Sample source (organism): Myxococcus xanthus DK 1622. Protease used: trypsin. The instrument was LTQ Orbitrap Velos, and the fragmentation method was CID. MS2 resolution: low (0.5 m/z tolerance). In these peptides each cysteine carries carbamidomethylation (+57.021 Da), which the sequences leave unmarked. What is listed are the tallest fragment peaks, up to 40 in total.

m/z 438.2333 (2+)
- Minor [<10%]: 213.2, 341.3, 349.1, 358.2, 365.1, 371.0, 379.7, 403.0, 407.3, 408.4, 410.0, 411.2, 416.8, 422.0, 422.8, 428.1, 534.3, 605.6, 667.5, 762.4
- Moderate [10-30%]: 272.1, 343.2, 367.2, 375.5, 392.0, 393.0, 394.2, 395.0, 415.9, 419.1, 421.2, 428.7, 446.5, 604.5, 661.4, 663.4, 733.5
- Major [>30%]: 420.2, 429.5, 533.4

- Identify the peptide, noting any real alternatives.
  AAEASATVR
Match probability: 99%

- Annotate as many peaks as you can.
  429.5	parent-H2O++
533.4	y5
604.5	y6
733.5	y7
446.5	y4
343.2	b4
272.1	b3
605.6	y6 M+1
403.0	y8++
534.3	y5 M+1

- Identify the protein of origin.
  Right handed beta helix domain-containing protein (MXAN_1632, Q1DBT9), residues 137 to 145.